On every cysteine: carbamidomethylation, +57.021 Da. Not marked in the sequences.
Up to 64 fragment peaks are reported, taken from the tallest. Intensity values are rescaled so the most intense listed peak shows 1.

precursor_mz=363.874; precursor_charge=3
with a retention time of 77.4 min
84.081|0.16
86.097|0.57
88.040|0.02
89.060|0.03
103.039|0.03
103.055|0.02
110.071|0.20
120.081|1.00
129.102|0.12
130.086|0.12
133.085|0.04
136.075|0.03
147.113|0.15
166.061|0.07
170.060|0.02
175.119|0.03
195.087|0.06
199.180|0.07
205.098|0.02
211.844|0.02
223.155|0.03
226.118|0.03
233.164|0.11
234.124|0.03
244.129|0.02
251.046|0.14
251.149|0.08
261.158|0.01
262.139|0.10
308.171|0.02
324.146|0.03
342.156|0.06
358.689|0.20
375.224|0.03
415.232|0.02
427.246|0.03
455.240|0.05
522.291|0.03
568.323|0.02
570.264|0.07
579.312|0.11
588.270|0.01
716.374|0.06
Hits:
1) FIIHGFIDK, probability 0.99
Mods: none | Explained intensity: 83% | Bond coverage: 7 of 8 | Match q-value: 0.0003 | Observed mass: 1088.600 Da | Residues whose order the peaks leave open: F1-I2
Ion assignments: 120.08 immonium F, 86.10 immonium L/I, 110.07 immonium H, 358.69 y6^2, 84.08 immonium K-NH3, 147.11 y1, 130.09 y1-NH3, 129.10 y1-H2O, 579.31 y5, 233.16 a2, 262.14 y2, 251.15 int IH, 195.09 int HG, 342.16 int HGF, 716.37 y6, 455.24 int IHGF, 375.22 y3, 223.16 int IH-CO, 522.29 y4, 244.13 y2-H2O, 308.17 int IHG, 415.23 y7^2, 568.32 b5, 205.10 int GF, 88.04 immonium D, 261.16 b2

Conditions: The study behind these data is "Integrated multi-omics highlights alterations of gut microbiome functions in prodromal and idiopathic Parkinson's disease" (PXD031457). Multi-omics study (metagenomics, metatranscriptomics, metabolomics and metaproteomics) of fecal microbiomes from people with Parkinson's disease, people with idiopathic REM sleep behaviour disorder (a prodrome of Parkinson's disease) and healthy controls. These runs are label-free metaproteomics of stool samples, aimed at functional differences of the gut microbiome between the groups. Recorded for this sample: organism: human gut metagenome; material: feces. The proteins had been digested by trypsin. Instrument = Q Exactive HF.